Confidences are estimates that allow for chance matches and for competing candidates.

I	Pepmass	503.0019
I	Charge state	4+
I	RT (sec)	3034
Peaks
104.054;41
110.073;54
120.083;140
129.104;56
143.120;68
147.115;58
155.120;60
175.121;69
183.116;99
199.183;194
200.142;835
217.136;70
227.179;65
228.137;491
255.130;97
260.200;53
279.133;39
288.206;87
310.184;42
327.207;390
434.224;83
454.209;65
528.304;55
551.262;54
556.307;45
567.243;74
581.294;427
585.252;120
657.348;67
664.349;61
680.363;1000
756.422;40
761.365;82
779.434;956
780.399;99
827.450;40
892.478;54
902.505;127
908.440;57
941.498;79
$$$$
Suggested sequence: TAHGSMPSEGINAVEHMLK (0.90)
Calculated monoisotopic mass: 2007.9506 Da
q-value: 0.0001
From protein: Probable succinyl-diaminopimelate desuccinylase (RAK27_11015, A0AAW9K3S5)
Protein's organism: Carnobacterium maltaromaticum
Neutral mass: 2007.978 Da
Stretches of unproven order: T1-S5, S8-E9, G10-I11, H16-M17
Marked peaks: 585.252: b6+, 941.498: y8+, 567.243: b6-H2O+, 657.348: y5+, 454.209: b5+, 664.349: y12++, 147.115: y1+, 129.104: y1-H2O+, 528.304: y4+, 110.073: H immonium, 260.200: y2+, 556.307: y10++, 104.054: M immonium, 756.422: y6+, 827.450: y7+

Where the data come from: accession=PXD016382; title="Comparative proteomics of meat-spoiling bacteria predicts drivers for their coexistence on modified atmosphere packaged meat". Sample details: material: bacterial cells; medium: meat simulation medium; time: exponential growth phase. Digestion enzyme: trypsin. Fragmentation was carried out by HCD, with Q Exactive HF-X as the instrument.